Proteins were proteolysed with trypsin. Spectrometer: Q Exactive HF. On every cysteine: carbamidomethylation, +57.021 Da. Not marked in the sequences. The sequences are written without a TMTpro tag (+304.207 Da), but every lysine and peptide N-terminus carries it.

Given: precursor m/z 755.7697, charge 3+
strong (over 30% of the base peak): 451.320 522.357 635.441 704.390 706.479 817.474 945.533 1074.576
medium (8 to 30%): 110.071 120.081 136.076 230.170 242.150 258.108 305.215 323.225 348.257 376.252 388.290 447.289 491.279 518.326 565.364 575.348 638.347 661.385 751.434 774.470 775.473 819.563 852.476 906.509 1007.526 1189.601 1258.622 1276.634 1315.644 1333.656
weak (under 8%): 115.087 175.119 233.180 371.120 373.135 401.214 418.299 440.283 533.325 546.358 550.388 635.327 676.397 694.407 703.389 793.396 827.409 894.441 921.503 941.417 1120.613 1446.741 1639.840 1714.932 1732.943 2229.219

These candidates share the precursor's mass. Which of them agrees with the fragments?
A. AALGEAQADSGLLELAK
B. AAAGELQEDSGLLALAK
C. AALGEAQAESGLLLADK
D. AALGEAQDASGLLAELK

Chosen: B (AAAGELQEDSGLLALAK). Match counts for b and y ions: 7 for A, 17 for B, 5 for C and 5 for D.

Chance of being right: 99%
Identified fragments:
internal LQ: 242.150
internal QE: 258.108
intact tag: 305.215
a1: 348.257
internal QED: 373.135
b1: 376.252
b2: 447.289
y1: 451.320
b3: 518.326
y2: 522.357
b4: 575.348
y3: 635.441
a5: 676.397
b5: 704.390
y4: 706.479
b6: 817.474
y5: 819.563
b7: 945.533
b8: 1074.576
b9: 1189.601
b10-H2O: 1258.622
b10: 1276.634
b11-H2O: 1315.644
b11: 1333.656
b12: 1446.741
Likely also present: IDQLM[+15.9949]IEMDGTENK [z=3] - b2 533.325, y2 565.364, b3 661.385, y3 694.407, b4 774.470, y5 852.476, b5 921.503